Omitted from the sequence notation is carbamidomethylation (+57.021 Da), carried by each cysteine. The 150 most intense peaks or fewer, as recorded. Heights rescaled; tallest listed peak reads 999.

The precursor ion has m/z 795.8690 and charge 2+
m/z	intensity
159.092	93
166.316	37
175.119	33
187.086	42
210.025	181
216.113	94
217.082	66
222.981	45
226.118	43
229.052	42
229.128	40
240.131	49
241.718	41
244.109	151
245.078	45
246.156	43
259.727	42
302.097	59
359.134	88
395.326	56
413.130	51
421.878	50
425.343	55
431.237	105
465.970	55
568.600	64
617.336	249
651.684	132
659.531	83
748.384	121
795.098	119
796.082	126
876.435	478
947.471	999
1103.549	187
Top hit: GWDEGVAQMSVGQRA 99%
Mods: none
Formula: C66H103N21O23S
Calculated monoisotopic mass: 1589.7256 Da
Error: -1.4 ppm
Share of listed intensity explained: 68%
Observed mass: 1589.723 Da
Specificity: one end was not made by the enzyme
Explained peaks: y9 (947.471), y8 (876.435), y6 (617.336), y11 (1103.549), b2 (244.109), y7 (748.384), y4 (431.237), a2 (216.113), W immonium (159.092), b3 (359.134), internal DE-CO (217.082), internal DEG (302.097), internal DE (245.078), y2 (246.156), y2-NH3 (229.128)

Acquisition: Recorded for this sample: organism: Carassius carassius. The peptides result from digestion with trypsin. What were the spectra measured on? Q Exactive.